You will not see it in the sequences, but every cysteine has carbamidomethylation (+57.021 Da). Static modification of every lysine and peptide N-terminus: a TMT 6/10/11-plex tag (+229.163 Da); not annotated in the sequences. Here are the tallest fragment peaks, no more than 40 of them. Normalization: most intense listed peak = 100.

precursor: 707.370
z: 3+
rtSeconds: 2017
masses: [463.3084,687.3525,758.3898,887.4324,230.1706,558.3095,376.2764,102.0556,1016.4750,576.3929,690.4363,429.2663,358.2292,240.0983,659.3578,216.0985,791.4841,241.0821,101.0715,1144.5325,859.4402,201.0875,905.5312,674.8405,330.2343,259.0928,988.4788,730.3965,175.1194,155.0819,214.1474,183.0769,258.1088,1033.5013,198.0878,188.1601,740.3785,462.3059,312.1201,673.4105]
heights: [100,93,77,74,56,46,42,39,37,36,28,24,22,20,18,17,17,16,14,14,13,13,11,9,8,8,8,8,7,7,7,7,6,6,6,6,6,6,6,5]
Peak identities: 101.0715 = Imm-Q | 102.0556 = Imm-E | 183.0769 = internal-AE-18 | 198.0878 = internal-NT-18 | 201.0875 = internal-AE | 216.0985 = internal-NT | 230.1706 = intact tag | 240.0983 = internal-EQ-18 | 241.0821 = internal-EE-18 | 258.1088 = internal-EQ | 259.0928 = internal-EE | 330.2343 = a1 | 358.2292 = b1 | 376.2764 = y1 | 429.2663 = b2 | 463.3084 = y2 | 558.3095 = b3 | 576.3929 = y3 | 659.3578 = a4 | 673.4105 = y4-17 | 687.3525 = b4 | 690.4363 = y4 | 730.3965 = a5 | 740.3785 = b5-18 | 758.3898 = b5 | 791.4841 = y5 | 859.4402 = a6 | 887.4324 = b6 | 905.5312 = y6 | 988.4788 = a7 | 1016.4750 = b7 | 1144.5325 = b8
Leading candidate: QAEEAEEQANTNLSK
Est. probability: 99%
Elemental formula: C82[13C]8H148N22[15N]2O34; Matched intensity: 94%; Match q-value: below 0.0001; Observed mass: 2119.088 Da; Residues whose order the peaks leave open: none

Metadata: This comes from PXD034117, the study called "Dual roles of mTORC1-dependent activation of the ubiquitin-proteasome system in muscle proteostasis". The material is from Mus musculus. Sample conditions: material: skeletal muscle. Proteins were cut into peptides with trypsin. Note that the instrument was Q Exactive HF.